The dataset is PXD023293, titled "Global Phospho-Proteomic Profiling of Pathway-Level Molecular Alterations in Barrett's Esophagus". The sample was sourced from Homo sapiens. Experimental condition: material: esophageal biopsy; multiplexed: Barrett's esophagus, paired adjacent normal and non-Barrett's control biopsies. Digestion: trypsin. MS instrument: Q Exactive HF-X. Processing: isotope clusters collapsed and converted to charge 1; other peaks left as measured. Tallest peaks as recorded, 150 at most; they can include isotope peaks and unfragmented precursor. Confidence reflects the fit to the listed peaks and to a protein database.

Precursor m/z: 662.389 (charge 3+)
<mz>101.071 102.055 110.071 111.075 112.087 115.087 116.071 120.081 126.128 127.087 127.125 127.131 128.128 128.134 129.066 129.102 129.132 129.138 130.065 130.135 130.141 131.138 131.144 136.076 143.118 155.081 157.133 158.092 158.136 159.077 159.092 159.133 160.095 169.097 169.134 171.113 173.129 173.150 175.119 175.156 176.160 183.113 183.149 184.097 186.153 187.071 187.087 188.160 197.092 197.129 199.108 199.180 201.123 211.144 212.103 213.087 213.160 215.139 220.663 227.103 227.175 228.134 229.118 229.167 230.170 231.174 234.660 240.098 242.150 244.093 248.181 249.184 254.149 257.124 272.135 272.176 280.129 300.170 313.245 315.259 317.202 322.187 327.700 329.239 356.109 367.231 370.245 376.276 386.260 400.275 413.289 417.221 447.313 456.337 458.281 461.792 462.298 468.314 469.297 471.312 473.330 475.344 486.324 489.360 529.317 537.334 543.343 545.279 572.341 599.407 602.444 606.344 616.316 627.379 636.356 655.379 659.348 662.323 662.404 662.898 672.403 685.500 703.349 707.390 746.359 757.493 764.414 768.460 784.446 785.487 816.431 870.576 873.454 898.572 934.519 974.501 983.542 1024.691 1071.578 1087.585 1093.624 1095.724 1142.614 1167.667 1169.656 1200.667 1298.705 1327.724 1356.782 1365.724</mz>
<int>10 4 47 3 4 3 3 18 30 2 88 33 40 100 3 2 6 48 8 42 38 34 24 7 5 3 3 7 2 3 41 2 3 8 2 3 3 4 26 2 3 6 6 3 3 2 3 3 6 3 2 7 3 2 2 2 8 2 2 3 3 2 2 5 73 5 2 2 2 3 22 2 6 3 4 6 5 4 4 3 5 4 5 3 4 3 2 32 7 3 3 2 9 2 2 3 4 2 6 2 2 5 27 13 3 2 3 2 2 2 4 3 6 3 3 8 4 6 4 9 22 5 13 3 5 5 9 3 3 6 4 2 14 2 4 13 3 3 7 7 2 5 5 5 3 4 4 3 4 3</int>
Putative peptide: QK(+229.16)WLLLTGISAQQNR (very high, 99%)
PTMs: a TMT 6/10/11-plex tag on K2
Chemical formula: C86[13C]4H150N25[15N]O24
Backbone bonds with an ion: 12 of 14
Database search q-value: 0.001
Source protein: Clathrin heavy chain 1 (CLTC, Q00610)
Taxon: Homo sapiens
Neutral mass: 1984.145 Da
Order taken from the database: Q1-K2, Q13-N14
Labelled peaks: y1 (175.119); y3 (417.221); y4 (545.279); y5 (616.316); y6 (703.349); y7 (816.431); y8 (873.454); y9 (974.501); y10 (1087.585); y11 (1200.667); b2 (486.324); b3 (672.403); b4 (785.487); b5 (898.572); y1-17 (158.092); y2-17 (272.135); b2-18 (468.314); b2-17 (469.297); b2-18(2+) (234.660); b3-17 (655.379); b3-18(2+) (327.700); b4-17 (768.460); a1 (101.071); a4 (757.493); a5 (870.576); imm. R-17 (112.087); imm. W (159.092); intact tag (230.170); tag reporter (126.128); tag reporter (127.125); tag reporter (127.131); tag reporter (128.128); tag reporter (128.134); tag reporter (129.132); tag reporter (129.138); tag reporter (130.135); tag reporter (130.141); tag reporter (131.138); tag reporter (131.144); imm. W 13C (160.095); intact tag 13C (231.174)